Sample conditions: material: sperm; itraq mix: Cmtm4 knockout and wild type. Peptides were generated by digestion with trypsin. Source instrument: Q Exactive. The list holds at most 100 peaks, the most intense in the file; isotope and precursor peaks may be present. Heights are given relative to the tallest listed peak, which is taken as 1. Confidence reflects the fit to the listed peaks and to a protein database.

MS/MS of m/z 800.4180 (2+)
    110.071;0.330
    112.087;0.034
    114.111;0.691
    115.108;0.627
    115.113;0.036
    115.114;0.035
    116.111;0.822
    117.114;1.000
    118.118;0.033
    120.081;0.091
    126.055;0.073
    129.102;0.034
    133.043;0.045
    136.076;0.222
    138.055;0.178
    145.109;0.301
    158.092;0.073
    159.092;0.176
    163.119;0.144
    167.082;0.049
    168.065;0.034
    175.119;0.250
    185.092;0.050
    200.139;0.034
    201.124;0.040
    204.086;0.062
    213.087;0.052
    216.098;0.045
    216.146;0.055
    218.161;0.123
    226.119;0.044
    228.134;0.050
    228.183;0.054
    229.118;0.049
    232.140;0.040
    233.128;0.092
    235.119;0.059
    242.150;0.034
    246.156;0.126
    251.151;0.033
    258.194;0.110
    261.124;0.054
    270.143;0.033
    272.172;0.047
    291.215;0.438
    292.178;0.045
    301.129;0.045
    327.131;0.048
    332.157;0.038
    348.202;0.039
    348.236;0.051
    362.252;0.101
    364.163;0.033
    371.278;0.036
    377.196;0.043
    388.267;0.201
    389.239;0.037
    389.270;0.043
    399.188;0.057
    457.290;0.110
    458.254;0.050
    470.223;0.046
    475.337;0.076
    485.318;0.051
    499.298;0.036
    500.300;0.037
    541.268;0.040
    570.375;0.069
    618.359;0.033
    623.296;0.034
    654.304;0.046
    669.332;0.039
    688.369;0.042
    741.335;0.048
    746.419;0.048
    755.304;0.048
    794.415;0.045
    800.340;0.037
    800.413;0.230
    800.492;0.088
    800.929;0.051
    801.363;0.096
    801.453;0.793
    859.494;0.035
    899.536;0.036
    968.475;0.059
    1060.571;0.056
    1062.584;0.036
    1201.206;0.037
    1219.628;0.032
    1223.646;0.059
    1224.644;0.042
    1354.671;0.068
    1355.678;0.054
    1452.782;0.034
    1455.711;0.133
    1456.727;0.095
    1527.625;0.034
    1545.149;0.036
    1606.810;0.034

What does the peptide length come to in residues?
13 residues in total.

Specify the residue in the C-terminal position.
Arginine, written R.

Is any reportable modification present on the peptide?
Yes. To report: an iTRAQ 4-plex tag on the N-terminus.

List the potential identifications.
[+144.1021]-TMYNSLNLGLSSR
Est. probability: 0.99

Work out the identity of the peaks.
117.114 -> reporter ion | 116.111 -> reporter ion | 114.111 -> reporter ion | 115.108 -> reporter ion | 145.109 -> tag ion | 175.119 -> y1 | 800.413 -> p 2+ | 136.076 -> Y immonium | 246.156 -> b1 | 218.161 -> a1 | 158.092 -> y1-NH3 | 1354.671 -> y12 | 968.475 -> b7 | 1223.646 -> y11 | 1060.571 -> y10 | 1355.678 -> y12 iso1 | 746.419 -> y7 | 741.335 -> b5 | 654.304 -> b4 | 377.196 -> b2 | 1224.644 -> y11 iso1 | 669.332 -> y12-NH3 2+ | 332.157 -> y3-NH3 | 115.113 -> reporter ion | 115.114 -> reporter ion | 859.494 -> y8 | 112.087 -> R-NH3 immonium | 118.118 -> reporter ion iso1

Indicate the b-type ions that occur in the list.
b1, b2, b4, b5 and b7.

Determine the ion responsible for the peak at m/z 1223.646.
The m/z 1223.646 peak is y11, meaning the last 11 residues (YNSLNLGLSSR), charge 1+.